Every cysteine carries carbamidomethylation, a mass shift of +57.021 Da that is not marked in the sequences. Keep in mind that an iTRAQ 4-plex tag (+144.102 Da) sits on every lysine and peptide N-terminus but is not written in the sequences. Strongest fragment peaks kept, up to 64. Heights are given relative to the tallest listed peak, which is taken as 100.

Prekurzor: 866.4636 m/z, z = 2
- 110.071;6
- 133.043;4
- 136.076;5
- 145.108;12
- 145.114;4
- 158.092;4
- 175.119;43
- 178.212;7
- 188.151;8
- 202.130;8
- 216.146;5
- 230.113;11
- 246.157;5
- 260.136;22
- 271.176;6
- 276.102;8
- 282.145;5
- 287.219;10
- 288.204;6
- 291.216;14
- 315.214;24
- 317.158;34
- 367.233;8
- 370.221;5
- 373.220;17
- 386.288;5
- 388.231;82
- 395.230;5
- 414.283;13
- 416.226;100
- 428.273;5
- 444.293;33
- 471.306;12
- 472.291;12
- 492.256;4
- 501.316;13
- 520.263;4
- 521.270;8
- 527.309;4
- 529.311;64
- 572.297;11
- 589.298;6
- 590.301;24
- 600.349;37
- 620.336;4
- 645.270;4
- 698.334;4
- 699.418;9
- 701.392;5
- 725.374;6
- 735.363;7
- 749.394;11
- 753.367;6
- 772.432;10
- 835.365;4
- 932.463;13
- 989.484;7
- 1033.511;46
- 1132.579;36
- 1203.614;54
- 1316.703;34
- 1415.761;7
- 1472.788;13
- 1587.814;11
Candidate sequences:
1) DGVLAVTCAQEGVIR (99%)
Chemical formula: C70[13C]3H126N21[15N]O24S
Calculated mass: 1730.9107 Da
Precursor mass error: +1.1 ppm
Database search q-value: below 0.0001
From protein: Acyl-coenzyme A thioesterase 8 (Acot8, P58137)
Protein positions: 296-310
Precursor neutral mass: 1730.913 Da
Assignments: 416.226 -> b3, 388.231 -> a3, 529.311 -> b4, 1203.614 -> y11, 1033.511 -> y9, 175.119 -> y1, 600.349 -> b5, 1132.579 -> y10, 317.158 -> b2, 1316.703 -> y12, 444.293 -> y4, 260.136 -> b1, 932.463 -> y8, 501.316 -> a4, 1472.788 -> y14, 145.108 -> whole tag, 772.432 -> y7, 699.418 -> b6, 1415.761 -> y13, 271.176 -> y2-NH3, 288.204 -> y2, 701.392 -> y6, 133.043 -> immonium C(cam), 158.092 -> y1-NH3

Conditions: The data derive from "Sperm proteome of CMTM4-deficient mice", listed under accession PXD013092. Sample from Mus musculus. Sample details: material: sperm; itraq mix: Cmtm4 knockout and wild type. Cleavage enzyme: trypsin. Spectrometer: Q Exactive.